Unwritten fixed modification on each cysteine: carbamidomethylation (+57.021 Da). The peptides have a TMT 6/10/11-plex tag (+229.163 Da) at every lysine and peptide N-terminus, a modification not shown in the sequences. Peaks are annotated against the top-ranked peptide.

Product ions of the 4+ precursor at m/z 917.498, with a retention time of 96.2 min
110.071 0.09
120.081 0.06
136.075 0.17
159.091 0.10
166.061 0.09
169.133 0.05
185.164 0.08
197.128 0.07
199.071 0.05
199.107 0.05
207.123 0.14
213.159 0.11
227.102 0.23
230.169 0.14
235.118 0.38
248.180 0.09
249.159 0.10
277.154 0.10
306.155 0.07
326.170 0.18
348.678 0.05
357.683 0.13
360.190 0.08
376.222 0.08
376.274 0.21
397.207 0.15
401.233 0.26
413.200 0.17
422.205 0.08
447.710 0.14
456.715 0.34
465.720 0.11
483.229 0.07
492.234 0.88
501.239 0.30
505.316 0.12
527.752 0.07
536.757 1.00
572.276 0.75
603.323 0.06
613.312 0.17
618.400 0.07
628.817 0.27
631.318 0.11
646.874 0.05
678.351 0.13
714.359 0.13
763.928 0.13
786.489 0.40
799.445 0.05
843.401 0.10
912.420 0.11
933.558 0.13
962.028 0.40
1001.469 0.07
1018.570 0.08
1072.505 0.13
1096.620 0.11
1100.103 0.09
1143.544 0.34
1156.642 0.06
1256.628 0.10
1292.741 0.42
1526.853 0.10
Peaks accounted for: 376.274 -> y1 +K; 505.316 -> y2 +E; 618.400 -> y3 +L; 786.489 -> y5 +PA; 933.558 -> y6 +F; 1096.620 -> y7 +Y; 1292.741 -> y9 +PV; 646.874 -> y9++; 1526.853 -> y11 +PH; 763.928 -> y11++; 799.445 -> y12++ +A; 962.028 -> y15++ +PEV; 1018.570 -> y16++ +L; 1100.103 -> y17++ +Y; 1156.642 -> y18++ +I; 401.233 -> b2 +GN; 613.312 -> b4 +PN(deam); 714.359 -> b5 +T; 843.401 -> b6 +E; 1001.469 -> b8 +SA; 1072.505 -> b9 +A; 1143.544 -> b10 +A; 1256.628 -> b11 +L; 912.420 -> b7-H2O; 306.155 -> APH internal; 326.170 -> PEV internal; 360.190 -> PVY internal; 376.222 -> VIY internal; 397.207 -> PEVA internal; 631.318 -> PEVAPH internal; 110.071 -> immonium H; 120.081 -> immonium F; 136.075 -> immonium Y; 230.169 -> intact tag
Best match: GNPN(deam)TESAAALVIYLPEVAPHPVYFPALEK
Match confidence: highly likely
Modified residues: deamidation on N4
Formula: C166[13C]8H266N36[15N]2O48
Intensity explained: 44%
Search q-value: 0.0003

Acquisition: Sample source (organism): Mus musculus. Sample details: material: CD4+ T cell blasts; extract: streptavidin affinity purification; mixed: p110δ-AviTag vs control pull-down, unstimulated vs TCR-stimulated. Proteins were cut into peptides with trypsin. Fragmentation: HCD; instrument: Q Exactive Plus.